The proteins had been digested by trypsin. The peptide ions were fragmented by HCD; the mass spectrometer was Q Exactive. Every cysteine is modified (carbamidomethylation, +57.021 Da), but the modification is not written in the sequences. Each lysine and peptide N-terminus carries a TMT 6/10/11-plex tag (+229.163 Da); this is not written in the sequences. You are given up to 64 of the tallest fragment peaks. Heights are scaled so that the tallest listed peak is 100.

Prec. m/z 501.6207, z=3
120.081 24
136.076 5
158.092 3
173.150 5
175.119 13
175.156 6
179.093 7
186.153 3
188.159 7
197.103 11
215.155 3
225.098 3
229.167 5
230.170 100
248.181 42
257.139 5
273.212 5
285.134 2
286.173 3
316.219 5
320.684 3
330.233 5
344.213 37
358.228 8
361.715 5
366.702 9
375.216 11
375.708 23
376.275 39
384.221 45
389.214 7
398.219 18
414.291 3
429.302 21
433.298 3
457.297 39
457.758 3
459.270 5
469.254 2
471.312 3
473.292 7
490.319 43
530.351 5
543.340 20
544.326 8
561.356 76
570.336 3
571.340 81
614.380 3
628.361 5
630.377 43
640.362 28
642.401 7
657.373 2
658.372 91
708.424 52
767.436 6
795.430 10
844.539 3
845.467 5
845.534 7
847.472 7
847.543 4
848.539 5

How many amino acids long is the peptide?
A total of 9 residues.

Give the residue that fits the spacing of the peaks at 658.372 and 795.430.
Subtraction gives 137.058, which matches the residue mass of histidine (H) (137.059).

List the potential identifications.
NINSHFANK - 99%

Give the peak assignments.
120.08 [F immonium] | 197.10 [int. SH-CO] | 225.10 [int. SH] | 230.17 [cleaved tag] | 257.14 [int. HF-CO] | 285.13 [int. HF] | 316.22 [a(1)] | 344.21 [b(1)] | 376.28 [y(1)] | 389.21 [b(5)-H2O^2] | 398.22 [b(5)^2] | 429.30 [a(2)] | 457.30 [b(2)] | 457.76 [y(6)-H2O^2] | 473.29 [y(2)-NH3] | 490.32 [y(2)] | 543.34 [a(3)] | 544.33 [y(3)-NH3] | 561.36 [y(3)] | 571.34 [b(3)] | 630.38 [a(4)] | 640.36 [b(4)-H2O] | 658.37 [b(4)] | 708.42 [y(4)] | 767.44 [a(5)] | 795.43 [b(5)]

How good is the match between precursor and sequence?
A theoretical m/z of 501.6208 puts the error at -0.3 ppm.